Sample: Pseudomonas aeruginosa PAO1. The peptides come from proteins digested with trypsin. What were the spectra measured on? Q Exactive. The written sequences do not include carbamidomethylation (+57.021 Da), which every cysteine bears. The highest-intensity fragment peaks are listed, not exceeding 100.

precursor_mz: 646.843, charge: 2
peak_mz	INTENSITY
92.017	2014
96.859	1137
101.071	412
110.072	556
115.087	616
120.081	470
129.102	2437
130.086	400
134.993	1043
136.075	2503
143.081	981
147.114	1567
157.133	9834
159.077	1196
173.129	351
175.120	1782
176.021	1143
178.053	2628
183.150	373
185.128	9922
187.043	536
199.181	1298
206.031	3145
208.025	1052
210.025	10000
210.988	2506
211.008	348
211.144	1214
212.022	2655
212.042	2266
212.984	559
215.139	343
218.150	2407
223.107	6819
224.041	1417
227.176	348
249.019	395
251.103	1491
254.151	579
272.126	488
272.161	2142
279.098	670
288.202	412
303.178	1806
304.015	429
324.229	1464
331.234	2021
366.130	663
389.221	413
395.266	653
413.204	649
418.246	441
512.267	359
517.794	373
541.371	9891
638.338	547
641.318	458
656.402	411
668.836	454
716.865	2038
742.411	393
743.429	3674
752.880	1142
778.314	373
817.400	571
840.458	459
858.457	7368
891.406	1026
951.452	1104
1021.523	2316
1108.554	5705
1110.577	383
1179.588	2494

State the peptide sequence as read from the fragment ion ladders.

Precursor (2+) at m/z 646.843: neutral mass 1291.671 Da.

y series, read from the C-terminus, starting from water plus a proton (19.018):
y1 147.114: +128.096 = K
y2 218.150: +71.036 = A
y3 331.234: +113.084 = L/I
y5 541.371: +210.137 = a gap that could be L/I + P
y6 656.402: +115.031 = D
y7 743.429: +87.027 = S
y8 858.457: +115.028 = D
y9 1021.523: +163.066 = Y
y10 1108.554: +87.031 = S
y11 1179.588: +71.034 = A
From the last y ion to the whole peptide (MH+): 113.09 = L/I

b series from the N-terminal end, starting value H+ (1.007):
b2 185.128: +184.121 = a gap that could be A + L/I
b3 272.161: +87.033 = S

These steps get as far as LASYDSD(210.137 Da)LAK, leaving the gaps open. Any L could be I.

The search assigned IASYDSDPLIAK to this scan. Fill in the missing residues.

210.137 = PL (calculated 210.137)
Calculated mass 1291.666 Da; observed 1291.671 Da.

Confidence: high
Matched peaks:
ion	m/z
y1-H2O	129.102
y1-NH3	130.086
Imm-Y	136.075
y1	147.114
a2	157.133
internal AS	159.077
internal PL-CO	183.150
b2	185.128
internal LI-CO	199.181
internal PL	211.144
y2	218.150
internal SY-CO	223.107
internal LI	227.176
internal SY	251.103
b3-H2O	254.151
b3	272.161
internal YD	279.098
internal PLI	324.229
y3	331.234
internal SYD	366.130
internal PLIA	395.266
internal SDPL	413.204
y5	541.371
y6	656.402
y7	743.429
y8	858.457
y9	1021.523
y10	1108.554
y11	1179.588